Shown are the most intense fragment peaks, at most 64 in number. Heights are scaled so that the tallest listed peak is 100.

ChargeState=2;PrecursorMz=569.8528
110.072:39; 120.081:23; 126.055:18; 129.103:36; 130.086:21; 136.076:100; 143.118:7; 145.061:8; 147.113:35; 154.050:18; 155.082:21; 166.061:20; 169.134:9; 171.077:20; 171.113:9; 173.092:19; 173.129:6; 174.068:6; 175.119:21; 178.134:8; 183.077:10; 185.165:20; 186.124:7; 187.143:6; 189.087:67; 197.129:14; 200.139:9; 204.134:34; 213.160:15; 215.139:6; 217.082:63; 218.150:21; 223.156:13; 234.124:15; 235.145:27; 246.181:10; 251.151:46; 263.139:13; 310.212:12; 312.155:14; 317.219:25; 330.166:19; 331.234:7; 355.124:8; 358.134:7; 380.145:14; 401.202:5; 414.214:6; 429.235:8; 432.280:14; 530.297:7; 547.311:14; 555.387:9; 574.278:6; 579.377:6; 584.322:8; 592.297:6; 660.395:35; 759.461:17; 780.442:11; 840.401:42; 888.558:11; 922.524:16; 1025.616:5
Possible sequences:
1. LHYGLPVIVK - 0.99
Monoisotopic mass: 1137.6910 Da | Precursor mass error: +0.0 ppm | Explained intensity: 31% | Bond coverage: 7 of 9 | Precursor neutral mass: 1137.691 Da | Residues whose order the peaks leave open: G4-L5, P6-V7
Fragment ions: 147.113 y1+ +K, 246.181 y2+ +V, 555.387 y5+ +PVI, 888.558 y8+ +YGL, 1025.616 y9+ +H, 251.151 b2+ +LH, 414.214 b3+ +Y, 584.322 b5+ +GL, 780.442 b7+ +PV, 129.103 y1-H2O+, 130.086 y1-NH3+, 223.156 a2+, 310.212 int. LPV, 110.072 immonium H, 136.076 immonium Y

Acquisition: The study's record names Spodoptera frugiperda and Trichoplusia ni. Conditions of this sample: strain: Sf21; material: cells; extract: tryptic peptides, high pH reversed-phase prefractionated; method: MaxQuant Andromeda peak list, HCD FTMS. Proteolysis was carried out with trypsin. Processing: isotope clusters collapsed and converted to charge 1; other peaks left as measured.